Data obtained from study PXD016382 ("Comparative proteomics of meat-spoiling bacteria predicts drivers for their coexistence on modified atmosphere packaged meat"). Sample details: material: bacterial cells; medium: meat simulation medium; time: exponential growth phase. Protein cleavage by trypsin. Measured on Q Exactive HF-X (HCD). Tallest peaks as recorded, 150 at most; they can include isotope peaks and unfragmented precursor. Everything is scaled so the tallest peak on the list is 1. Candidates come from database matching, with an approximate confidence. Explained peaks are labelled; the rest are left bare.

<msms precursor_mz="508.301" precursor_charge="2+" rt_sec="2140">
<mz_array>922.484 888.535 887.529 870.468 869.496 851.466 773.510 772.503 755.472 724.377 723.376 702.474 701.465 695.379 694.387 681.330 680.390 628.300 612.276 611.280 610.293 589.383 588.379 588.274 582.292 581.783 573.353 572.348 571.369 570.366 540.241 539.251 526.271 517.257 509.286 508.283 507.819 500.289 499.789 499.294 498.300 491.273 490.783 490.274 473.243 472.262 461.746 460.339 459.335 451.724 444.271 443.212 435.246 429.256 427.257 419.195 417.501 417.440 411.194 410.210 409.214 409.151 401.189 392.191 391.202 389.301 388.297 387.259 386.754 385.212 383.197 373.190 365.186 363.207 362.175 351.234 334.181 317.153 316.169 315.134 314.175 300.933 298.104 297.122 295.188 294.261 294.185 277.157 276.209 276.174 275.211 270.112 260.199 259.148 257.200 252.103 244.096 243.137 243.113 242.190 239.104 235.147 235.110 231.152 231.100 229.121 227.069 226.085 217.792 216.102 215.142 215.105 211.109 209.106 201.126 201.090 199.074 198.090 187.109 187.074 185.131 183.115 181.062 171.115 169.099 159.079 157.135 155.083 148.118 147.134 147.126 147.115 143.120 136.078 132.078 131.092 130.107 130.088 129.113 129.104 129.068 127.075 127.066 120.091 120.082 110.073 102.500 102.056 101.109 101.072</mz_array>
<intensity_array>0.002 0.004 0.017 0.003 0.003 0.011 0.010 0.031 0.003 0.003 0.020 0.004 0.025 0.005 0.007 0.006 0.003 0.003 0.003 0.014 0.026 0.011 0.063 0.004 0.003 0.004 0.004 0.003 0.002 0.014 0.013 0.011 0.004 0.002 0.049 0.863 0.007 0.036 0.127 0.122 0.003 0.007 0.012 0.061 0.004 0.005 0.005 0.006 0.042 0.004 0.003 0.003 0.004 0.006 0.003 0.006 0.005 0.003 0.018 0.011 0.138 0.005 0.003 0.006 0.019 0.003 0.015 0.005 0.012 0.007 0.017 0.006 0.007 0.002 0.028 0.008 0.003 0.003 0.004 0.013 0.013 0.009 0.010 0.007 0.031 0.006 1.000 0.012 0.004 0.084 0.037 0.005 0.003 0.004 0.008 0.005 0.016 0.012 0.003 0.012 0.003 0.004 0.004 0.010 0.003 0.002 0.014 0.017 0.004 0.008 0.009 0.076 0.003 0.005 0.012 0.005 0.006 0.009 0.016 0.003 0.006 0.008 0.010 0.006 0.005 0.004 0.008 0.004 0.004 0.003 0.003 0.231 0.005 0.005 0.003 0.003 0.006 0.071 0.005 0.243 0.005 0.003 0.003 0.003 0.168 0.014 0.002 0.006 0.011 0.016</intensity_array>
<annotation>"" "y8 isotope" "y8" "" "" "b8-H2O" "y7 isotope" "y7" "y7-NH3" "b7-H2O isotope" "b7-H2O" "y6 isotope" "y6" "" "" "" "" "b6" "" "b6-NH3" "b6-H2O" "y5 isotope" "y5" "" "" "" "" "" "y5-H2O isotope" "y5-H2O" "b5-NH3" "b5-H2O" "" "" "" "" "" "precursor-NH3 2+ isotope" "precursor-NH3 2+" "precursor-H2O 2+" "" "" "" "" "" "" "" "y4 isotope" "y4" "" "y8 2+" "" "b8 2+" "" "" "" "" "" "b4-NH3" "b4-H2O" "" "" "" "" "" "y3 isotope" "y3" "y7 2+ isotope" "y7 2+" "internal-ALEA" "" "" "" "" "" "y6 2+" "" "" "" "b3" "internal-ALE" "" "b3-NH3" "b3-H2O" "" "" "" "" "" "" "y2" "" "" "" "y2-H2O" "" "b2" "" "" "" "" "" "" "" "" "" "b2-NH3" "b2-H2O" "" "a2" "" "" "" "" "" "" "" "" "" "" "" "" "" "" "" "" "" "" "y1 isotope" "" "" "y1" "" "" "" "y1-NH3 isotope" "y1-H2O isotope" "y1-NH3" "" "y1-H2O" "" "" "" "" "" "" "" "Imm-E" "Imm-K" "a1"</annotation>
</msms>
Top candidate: QDALEALKK (firm, 99%)
Formula: C44H78N12O15
Calculated monoisotopic mass: 1014.5710 Da
Share of listed intensity explained: 33%
Bonds covered: 8 of 8
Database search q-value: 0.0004
Observed mass: 1014.587 Da
Specificity: one end was not made by the enzyme
Residues whose order the peaks leave open: none